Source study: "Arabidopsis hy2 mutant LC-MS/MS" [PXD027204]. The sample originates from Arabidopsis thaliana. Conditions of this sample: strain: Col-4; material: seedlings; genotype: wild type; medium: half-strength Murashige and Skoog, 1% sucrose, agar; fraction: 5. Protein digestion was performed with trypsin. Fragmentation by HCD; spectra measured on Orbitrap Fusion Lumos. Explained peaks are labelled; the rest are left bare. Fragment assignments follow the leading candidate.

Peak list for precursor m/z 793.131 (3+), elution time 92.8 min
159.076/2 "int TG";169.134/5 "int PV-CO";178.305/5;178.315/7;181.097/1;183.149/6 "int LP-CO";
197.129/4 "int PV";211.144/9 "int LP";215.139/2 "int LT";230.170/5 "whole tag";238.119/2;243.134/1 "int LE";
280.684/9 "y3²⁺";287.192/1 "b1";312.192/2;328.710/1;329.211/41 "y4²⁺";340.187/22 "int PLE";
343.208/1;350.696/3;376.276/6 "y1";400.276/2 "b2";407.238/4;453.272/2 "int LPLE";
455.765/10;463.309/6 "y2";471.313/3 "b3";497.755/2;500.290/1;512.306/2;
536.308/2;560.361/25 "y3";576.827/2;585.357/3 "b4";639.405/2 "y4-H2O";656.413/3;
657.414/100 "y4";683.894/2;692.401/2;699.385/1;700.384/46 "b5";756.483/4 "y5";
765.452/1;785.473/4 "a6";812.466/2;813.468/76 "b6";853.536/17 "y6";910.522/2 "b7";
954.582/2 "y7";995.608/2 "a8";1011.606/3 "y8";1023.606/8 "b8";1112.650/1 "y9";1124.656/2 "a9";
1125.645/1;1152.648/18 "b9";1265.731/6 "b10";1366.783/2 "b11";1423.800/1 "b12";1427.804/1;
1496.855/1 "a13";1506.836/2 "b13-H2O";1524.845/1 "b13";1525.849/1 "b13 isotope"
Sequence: [TMT6plex]-GLANDLPLELTGTPVPPSK[TMT6plex]
Probability correct: 0.99
Mods: a TMT 6/10/11-plex tag on the N-terminus and a TMT 6/10/11-plex tag on K19 | Molecular formula: C102[13C]8H183N23[15N]2O32 | Calculated mass: 2376.3670 Da | Matched intensity: 88% | Bonds covered: 18 of 18 | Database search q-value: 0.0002 | Neutral mass: 2376.371 Da | Residues whose order the peaks leave open: none